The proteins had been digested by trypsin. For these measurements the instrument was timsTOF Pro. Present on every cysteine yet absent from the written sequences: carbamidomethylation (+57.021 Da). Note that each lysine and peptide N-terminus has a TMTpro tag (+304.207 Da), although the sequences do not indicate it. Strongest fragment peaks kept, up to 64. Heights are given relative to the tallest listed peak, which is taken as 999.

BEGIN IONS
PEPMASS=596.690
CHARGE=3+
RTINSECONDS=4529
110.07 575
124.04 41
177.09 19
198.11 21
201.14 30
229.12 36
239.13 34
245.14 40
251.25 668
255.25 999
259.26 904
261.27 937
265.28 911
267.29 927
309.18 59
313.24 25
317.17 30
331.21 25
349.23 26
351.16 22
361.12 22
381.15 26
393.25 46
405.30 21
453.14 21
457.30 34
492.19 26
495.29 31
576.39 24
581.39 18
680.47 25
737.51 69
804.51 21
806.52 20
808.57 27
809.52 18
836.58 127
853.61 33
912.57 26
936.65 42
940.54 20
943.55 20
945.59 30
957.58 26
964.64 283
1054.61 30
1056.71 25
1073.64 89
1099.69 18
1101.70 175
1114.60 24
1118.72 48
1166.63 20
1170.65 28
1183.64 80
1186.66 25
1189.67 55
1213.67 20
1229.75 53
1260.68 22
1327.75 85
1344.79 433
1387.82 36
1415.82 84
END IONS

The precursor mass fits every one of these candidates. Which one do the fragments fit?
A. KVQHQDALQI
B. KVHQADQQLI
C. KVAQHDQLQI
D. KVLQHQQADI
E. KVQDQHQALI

A

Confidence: secure, 98%
Explained peaks: 110.07 (Imm-H) | 1344.79 (b6) | 964.64 (b3) | 1101.70 (b4) | 836.58 (b2) | 1327.75 (b6-NH3) | 1415.82 (b7) | 737.51 (b1) | 1229.75 (b5) | 936.65 (a3) | 1387.82 (a7)